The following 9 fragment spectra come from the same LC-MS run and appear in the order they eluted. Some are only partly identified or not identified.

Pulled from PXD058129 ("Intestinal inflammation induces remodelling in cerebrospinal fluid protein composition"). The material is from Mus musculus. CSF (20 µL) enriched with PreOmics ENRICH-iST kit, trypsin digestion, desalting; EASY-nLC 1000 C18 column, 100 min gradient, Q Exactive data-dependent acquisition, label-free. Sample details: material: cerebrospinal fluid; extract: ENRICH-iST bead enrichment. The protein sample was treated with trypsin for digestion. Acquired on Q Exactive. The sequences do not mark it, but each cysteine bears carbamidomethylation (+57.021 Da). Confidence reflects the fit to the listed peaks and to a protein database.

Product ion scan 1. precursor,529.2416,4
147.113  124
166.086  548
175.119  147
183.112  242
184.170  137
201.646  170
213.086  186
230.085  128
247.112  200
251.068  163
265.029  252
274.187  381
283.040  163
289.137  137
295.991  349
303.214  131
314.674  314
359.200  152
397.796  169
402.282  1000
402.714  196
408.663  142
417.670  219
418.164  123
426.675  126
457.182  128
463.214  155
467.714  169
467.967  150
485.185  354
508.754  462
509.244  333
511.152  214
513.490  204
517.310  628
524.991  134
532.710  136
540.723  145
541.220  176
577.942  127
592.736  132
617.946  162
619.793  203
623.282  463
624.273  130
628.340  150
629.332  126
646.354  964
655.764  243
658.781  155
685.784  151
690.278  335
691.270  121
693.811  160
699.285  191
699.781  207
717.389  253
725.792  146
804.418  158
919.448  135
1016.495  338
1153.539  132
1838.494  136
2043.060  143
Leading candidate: VM(ox)HTQCHSTPDSAEDVRK (confidence 99%)
Formula: C84H136N28O32S2
Calculated monoisotopic mass: 2112.9317 Da
Precursor error: +2.6 ppm
Matched intensity: 54%
Protein match: Alpha-2-HS-glycoprotein (Ahsg, P29699)
Peak assignments:
147.113: y1
183.112: b2-64
201.646: y3^2
213.086: int PD
247.112: b2
303.214: y2
314.674: y5-18^2
359.200: y6^2
402.282: y3
402.714: y7^2
467.714: y16^4
467.967: y16^4 iso1
508.754: y9^2
517.310: y4
540.723: b9-18^2
623.282: y16^3
628.340: y5-18
629.332: y5-17
646.354: y5
655.764: b11^2
690.278: b12-18^2
699.285: b12^2
699.781: b12^2 iso1
717.389: y6
725.792: b13-18^2
804.418: y7
919.448: y8
1016.495: y9

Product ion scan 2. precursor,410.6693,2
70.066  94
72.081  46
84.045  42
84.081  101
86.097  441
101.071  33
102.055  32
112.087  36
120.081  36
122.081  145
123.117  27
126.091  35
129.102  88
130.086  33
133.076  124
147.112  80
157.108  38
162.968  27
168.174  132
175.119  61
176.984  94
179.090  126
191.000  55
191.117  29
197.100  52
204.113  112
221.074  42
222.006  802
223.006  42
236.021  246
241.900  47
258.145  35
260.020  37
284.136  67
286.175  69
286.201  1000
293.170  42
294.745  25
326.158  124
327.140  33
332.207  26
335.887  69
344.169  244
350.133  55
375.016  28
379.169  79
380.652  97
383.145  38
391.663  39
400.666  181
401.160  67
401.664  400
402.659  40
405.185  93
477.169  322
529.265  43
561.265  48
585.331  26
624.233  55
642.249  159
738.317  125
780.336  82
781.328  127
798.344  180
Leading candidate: unknown

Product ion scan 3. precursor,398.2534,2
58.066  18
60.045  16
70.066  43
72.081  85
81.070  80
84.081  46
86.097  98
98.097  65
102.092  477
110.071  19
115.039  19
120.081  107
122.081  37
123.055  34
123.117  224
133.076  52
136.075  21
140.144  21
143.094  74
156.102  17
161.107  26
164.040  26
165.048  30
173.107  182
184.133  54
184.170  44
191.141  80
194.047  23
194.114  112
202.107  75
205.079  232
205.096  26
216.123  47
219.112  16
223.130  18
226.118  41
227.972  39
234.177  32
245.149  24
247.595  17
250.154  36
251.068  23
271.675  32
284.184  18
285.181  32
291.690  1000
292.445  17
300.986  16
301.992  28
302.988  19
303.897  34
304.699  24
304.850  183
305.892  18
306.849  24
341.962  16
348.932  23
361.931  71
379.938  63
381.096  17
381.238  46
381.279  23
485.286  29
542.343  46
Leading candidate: no confident match

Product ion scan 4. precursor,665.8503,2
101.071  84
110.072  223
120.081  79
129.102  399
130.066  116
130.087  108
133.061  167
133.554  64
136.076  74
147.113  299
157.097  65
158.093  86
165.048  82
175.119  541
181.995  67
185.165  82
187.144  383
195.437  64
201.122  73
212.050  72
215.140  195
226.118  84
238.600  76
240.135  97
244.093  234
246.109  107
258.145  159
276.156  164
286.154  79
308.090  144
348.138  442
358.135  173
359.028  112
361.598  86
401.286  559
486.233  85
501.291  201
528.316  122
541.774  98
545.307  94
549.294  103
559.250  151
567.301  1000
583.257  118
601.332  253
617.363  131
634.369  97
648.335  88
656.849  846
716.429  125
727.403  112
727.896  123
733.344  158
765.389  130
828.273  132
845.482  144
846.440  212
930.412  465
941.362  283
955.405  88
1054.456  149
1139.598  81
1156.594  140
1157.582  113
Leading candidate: EAEREVTDLLR (confidence 95%)
Formula: C55H95N17O21
Calculated monoisotopic mass: 1329.6888 Da
Precursor error: -2.1 ppm
Matched intensity: 31%
Protein match: Laminin subunit gamma-1 (Lamc1, P02468)
Peak assignments:
158.093: y1-17
175.119: y1
401.286: y3
486.233: b4
501.291: y8^2
601.332: y10^2
617.363: y5
656.849: prec-18^2
716.429: y6
845.482: y7
930.412: b8
1156.594: b10

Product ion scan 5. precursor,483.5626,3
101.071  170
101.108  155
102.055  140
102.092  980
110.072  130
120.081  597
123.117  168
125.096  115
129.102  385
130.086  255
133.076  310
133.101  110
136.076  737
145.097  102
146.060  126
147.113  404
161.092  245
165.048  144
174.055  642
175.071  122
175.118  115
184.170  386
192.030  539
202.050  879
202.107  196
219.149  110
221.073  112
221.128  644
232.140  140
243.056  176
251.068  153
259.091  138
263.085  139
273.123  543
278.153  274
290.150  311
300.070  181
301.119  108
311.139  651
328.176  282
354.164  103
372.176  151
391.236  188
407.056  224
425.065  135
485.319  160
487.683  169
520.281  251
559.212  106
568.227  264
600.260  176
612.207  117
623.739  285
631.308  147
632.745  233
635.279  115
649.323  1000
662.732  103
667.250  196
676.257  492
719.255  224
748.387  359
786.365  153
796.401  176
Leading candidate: unassigned

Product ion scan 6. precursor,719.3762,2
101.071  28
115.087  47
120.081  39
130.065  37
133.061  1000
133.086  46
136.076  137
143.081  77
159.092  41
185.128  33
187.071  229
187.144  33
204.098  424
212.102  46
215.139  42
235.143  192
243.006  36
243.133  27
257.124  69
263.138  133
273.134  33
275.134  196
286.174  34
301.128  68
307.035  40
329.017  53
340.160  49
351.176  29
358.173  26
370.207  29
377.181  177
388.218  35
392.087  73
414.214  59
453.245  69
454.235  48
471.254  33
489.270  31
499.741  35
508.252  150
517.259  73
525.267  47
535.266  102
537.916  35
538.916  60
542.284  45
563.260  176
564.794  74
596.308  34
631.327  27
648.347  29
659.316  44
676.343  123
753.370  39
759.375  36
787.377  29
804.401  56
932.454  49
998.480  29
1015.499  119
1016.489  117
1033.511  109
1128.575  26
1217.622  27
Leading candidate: no peptide assigned

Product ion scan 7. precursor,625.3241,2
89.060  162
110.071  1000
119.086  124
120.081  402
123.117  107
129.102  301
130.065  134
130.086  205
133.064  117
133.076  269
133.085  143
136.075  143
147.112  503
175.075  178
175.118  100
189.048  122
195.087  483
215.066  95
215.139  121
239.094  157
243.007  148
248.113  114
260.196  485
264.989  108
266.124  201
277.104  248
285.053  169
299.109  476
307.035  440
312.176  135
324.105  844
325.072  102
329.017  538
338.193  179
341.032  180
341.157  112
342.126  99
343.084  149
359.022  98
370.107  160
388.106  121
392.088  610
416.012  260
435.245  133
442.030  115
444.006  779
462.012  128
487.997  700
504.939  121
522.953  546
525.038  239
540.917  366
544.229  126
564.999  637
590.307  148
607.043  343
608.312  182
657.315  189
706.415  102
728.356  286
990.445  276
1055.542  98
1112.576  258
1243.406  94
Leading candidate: HGAFMLAFDLK (confidence 99%)
Formula: C59H88N14O14S
Calculated monoisotopic mass: 1248.6325 Da
Precursor error: +0.9 ppm
Matched intensity: 30%
Peak assignments:
110.071: Imm-H
120.081: Imm-F
129.102: y1-18
130.086: y1-17
147.112: y1
195.087: b2
248.113: b3-18
260.196: y2
266.124: b3
544.229: b5
657.315: b6
706.415: y6
728.356: b7
990.445: b9
1112.576: y10

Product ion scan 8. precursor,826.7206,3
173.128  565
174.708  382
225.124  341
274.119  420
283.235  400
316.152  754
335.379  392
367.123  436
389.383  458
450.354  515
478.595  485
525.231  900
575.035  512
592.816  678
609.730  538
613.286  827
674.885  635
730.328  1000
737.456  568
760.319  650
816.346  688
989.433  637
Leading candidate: unassigned

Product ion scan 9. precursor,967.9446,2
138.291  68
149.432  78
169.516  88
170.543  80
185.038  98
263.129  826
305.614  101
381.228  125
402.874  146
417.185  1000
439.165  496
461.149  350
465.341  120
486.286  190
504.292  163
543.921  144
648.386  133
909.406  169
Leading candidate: unidentified